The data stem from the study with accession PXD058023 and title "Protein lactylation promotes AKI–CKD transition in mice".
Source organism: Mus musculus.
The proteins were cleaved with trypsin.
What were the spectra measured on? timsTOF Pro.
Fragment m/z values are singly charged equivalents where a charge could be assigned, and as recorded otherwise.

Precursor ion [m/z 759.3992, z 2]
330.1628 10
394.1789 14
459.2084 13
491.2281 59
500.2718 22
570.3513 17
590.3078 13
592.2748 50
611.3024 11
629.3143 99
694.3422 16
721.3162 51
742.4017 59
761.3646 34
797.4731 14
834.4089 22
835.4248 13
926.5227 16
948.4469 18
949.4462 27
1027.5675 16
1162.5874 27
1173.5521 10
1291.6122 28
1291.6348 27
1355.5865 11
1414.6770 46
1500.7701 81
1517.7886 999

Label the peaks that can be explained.
394.1789: y3; 491.2281: y4; 570.3513: b4; 592.2748: y5; 694.3422: y11-NH3(2+); 721.3162: y6; 797.4731: b6; 834.4089: y7; 926.5227: b7; 948.4469: y8; 1027.5675: b8; 1162.5874: y9; 1291.6122: y10; 1517.7886: parent

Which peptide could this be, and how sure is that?
  LIEK[hydroxyisobutyryl]NLETPSC[Carbamidomethyl]K: high, 90%

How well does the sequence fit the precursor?
The error is +2.1 ppm, given a calculated m/z of 759.3976.

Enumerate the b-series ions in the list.
b4, b6, b7 and b8.